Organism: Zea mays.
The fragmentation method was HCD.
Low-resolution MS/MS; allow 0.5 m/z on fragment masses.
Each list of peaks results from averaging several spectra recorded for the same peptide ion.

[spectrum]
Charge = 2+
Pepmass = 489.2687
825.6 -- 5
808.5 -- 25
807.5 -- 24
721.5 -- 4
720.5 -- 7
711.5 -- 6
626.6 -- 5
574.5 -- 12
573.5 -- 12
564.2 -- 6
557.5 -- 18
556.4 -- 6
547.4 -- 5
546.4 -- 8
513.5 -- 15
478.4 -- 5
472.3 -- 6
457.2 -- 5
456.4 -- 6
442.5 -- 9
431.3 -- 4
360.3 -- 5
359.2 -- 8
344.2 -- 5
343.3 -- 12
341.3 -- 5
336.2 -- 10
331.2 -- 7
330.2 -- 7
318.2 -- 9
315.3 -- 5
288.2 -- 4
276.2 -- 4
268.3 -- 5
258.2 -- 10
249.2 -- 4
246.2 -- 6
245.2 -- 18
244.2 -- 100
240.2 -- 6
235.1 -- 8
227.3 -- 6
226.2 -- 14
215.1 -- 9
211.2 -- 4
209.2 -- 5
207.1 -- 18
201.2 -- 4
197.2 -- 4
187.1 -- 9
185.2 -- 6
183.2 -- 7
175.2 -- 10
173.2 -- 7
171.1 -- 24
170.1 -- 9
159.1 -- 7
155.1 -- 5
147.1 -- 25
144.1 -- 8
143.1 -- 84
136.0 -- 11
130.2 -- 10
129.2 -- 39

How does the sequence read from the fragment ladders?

Neutral precursor mass: 976.523 Da, from m/z 489.2687 at charge 2+.

y series, read from the C-terminus, beginning at water plus a proton (19.018):
y1 147.1: +128.1 = K/Q
y2 244.2: +97.1 = P
y3 359.2: +115.0 = D
y4 472.3: +113.1 = L/I
y5 573.5: +101.2 = T
y6 720.5: +147.0 = F
y7 807.5: +87.0 = S
MH+ minus the last y ion: 170.0 = perhaps A + V, or G + L/I (order unknown)

b ladder, read from the N-terminal end, beginning with a proton (1.007):
b2 171.1: +170.1 = perhaps A + V, or G + L/I (order unknown)
b3 258.2: +87.1 = S

That gives [170.1]SFTLDP(K/Q); these steps do not settle the rest. Mass does not tell L from I, so L stands for either.

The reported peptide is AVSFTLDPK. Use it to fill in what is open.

170.1 = AV (calculated 170.106)
Total: 976.523 Da calculated, 976.523 Da from the precursor.

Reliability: very high, 99%
Annotated peaks:
129.2	y1-H2O+
143.1	a2+
147.1	y1+
171.1	b2+
226.2	y2-H2O+
240.2	b3-H2O+
244.2	y2+
258.2	b3+
341.3	y3-H2O+
359.2	y3+
472.3	y4+
556.4	y5-NH3+
573.5	y5+
720.5	y6+
721.5	y6+ 13C
807.5	y7+